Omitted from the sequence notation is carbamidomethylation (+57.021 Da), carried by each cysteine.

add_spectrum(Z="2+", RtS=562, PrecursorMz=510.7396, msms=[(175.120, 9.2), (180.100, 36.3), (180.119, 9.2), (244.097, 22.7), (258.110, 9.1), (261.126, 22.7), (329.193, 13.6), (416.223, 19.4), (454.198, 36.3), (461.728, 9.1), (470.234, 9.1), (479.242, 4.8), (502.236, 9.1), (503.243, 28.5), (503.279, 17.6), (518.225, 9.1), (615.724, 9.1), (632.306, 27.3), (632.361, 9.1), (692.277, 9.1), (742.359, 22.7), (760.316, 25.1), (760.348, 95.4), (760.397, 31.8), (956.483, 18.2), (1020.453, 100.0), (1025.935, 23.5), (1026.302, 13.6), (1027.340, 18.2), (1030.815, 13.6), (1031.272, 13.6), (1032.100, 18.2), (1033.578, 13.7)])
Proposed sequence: LM[+15.9949]QESSPGR (firm)
PTMs: oxidation on M2
Calculated mass: 1019.4706 Da
Bonds covered: 7 of 8
Precursor neutral mass: 1019.465 Da
Matched peaks: 760.348 is y_7, 454.198 is y_8²⁺, 632.306 is y_6, 261.126 is b_2, 416.223 is y_4, 329.193 is y_3, 175.120 is y_1, 502.236 is p-NH3²⁺, 518.225 is b_4

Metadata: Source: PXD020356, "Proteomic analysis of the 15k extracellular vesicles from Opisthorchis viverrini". Species of origin: Opisthorchis viverrini. Sample details: material: extracellular vesicles pelleting at 15,000 g (microvesicles); extract: EV cargo (luminal) proteins. The proteins had been digested by trypsin. Mass spectrometer used: TripleTOF 6600.